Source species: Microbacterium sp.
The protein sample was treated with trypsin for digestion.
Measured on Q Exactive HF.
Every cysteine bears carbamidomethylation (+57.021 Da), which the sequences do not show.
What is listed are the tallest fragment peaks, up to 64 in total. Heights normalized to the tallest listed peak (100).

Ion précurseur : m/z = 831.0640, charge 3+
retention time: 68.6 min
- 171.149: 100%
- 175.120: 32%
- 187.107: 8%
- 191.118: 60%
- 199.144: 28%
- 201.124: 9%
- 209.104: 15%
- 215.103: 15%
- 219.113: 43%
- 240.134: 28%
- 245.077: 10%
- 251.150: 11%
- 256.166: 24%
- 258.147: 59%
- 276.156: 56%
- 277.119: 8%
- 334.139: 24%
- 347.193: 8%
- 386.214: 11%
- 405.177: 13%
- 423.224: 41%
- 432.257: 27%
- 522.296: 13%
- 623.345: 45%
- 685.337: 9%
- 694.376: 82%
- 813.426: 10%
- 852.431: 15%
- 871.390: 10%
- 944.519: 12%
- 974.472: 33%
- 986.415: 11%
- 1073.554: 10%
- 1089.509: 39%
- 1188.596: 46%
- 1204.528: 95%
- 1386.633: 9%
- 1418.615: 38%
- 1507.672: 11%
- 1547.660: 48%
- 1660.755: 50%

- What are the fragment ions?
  {"internal-DV-CO": 187.107, "a2": 191.118, "internal-TV": 201.124, "internal-HA": 209.104, "internal-DV": 215.103, "b2": 219.113, "internal-DE": 245.077, "internal-LH": 251.150, "y2-H2O": 258.147, "y2": 276.156, "internal-FE": 277.119, "b3": 334.139, "b4": 405.177, "y3": 423.224, "y4": 522.296, "y5": 623.345, "y6": 694.376, "y7-H2O": 813.426, "y8": 944.519, "b9": 974.472, "y9": 1073.554, "b10": 1089.509, "y10": 1188.596, "b11": 1204.528, "b13": 1418.615, "b14": 1547.660, "b15": 1660.755}

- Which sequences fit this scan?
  {"FADAIRNADDDVDELHATVFEK": "99%"}

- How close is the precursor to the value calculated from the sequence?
  By calculation the m/z is 831.0627, which means an error of +1.6 ppm.

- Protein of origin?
  Phosphate-specific transport system accessory protein PhoU (MLI01_05350, A0A4Y4B596, Microbacterium maritypicum), residues 150 to 171 (shared; other genes: 1).

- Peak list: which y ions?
  y2, y3, y4, y5, y6, y8, y9 and y10.